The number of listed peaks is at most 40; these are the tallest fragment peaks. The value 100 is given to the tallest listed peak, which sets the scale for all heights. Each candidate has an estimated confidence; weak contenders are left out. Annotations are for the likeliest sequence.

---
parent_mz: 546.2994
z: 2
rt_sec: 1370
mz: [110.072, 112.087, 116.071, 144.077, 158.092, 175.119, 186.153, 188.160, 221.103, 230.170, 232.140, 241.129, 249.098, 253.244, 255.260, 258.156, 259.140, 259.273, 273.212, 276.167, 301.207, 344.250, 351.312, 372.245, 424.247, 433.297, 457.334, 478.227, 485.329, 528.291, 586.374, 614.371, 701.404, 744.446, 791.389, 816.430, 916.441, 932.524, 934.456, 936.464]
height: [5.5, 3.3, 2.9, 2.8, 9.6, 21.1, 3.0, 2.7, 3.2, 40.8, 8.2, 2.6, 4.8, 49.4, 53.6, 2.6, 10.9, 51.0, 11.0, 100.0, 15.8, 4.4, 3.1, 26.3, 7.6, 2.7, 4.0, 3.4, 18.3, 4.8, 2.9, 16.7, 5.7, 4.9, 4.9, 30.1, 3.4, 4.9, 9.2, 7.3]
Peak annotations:
- 175.119: y1
- 276.167: y2
- 478.227: y4
- 791.389: y7
- 301.207: b1
- 372.245: b2
- 485.329: b3
- 614.371: b4
- 701.404: b5
- 816.430: b6
- 158.092: y1-NH3
- 258.156: y2-H2O
- 259.140: y2-NH3
- 273.212: a1
- 344.250: a2
- 457.334: a3
- 586.374: a4
- 112.087: immonium R-NH3
- 230.170: whole tag
Peptide call: [TMT6plex]-AALESDTR [99%]
Elemental formula: C42[13C]4H79N12[15N]O17
Theoretical neutral mass: 1090.5821 Da
Error: +1.9 ppm
Matched intensity: 58%
Cleavages seen: 7 of 7
Order not shown by the fragments: none

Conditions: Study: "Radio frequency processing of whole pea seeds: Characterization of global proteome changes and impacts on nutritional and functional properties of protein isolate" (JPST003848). Species: Lathyrus oleraceus subsp. oleraceus. Protein isolate from pea seeds, TMT labelling, fractionation into 8 fractions per plex, LC-MS/MS on Q Exactive. The sample: material: seed protein isolate. For digestion, trypsin was used. Spectra were acquired on Q Exactive.